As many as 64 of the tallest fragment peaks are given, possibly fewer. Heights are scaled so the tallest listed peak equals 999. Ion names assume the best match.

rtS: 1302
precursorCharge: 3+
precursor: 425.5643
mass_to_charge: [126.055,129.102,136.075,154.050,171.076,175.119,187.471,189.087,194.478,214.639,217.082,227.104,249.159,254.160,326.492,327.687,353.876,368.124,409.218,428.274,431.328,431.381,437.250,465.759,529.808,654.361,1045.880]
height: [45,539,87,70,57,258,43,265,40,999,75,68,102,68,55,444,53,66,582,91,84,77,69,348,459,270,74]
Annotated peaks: imm(Y) at 136.075, y1 at 175.119, a2 at 189.087, y3(2+) at 214.639, b2 at 217.082, int. PE at 227.104, int. PR at 254.160, y5(2+) at 327.687, y6(2+) at 409.218, y3 at 428.274, y7(2+) at 465.759, y8(2+) at 529.808, y5 at 654.361
Leading candidate: SEKIYPEPRR (confident, 99%)
Modifications: none
Formula: C56H91N17O17
Theoretical neutral mass: 1273.6779 Da
Precursor mass error: -5.3 ppm
Backbone bonds with an ion: 6 of 9
Source protein: Uncharacterized protein C12orf50 (C12orf50, Q8NA57)
Position in protein: 401-410
Order not fixed by the main ion series: S1-E2, P6-E7, P8-R9

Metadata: The sample was taken from Homo sapiens. enzyme=trypsin. Fragmentation used: HCD.